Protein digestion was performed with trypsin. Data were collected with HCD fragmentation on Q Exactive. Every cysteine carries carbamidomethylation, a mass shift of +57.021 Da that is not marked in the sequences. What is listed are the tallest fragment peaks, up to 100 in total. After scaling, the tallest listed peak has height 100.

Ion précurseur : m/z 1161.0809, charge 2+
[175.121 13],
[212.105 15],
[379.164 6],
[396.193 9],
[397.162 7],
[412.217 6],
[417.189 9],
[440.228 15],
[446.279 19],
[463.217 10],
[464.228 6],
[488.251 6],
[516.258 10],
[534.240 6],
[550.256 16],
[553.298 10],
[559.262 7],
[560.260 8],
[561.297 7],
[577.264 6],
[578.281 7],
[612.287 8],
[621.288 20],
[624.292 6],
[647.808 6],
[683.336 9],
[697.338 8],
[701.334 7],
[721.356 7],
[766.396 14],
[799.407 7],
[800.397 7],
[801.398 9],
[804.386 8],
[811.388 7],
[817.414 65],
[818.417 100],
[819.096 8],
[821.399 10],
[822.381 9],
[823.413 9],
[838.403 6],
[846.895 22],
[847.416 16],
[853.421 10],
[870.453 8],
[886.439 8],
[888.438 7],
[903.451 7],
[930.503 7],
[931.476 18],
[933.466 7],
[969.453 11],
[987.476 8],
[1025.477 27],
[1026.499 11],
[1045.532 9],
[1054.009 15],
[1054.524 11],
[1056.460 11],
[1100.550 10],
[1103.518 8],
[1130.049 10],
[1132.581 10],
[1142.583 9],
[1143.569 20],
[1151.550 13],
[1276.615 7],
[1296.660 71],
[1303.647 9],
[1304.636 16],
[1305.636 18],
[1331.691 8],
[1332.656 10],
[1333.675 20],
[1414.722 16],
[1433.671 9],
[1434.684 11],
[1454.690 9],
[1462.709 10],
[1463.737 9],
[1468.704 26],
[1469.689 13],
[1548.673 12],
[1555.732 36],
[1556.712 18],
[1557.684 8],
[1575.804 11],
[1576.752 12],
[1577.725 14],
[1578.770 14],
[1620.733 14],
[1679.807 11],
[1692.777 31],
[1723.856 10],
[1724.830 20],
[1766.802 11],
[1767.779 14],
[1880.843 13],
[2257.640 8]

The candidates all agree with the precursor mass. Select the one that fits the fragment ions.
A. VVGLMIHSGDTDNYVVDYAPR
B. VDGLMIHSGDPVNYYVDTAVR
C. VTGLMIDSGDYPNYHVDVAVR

Choice B, VDGLMIHSGDPVNYYVDTAVR. Counting the matched b and y ions gives 4 for A, 15 for B and 3 for C.

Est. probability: 99%
Marked peaks: 175.121 is y1; 446.279 is y4; 488.251 is a5; 516.258 is b5; 561.297 is y5; 697.338 is y12-H2O++; 766.396 is b7; 822.381 is b15-H2O++; 838.403 is y15-NH3++; 846.895 is y15++; 853.421 is b8; 903.451 is y16++; 969.453 is y8-NH3; 1025.477 is b10; 1054.009 is y19++; 1100.550 is y9; 1296.660 is y11; 1468.704 is y13; 1555.732 is y14; 1692.777 is y15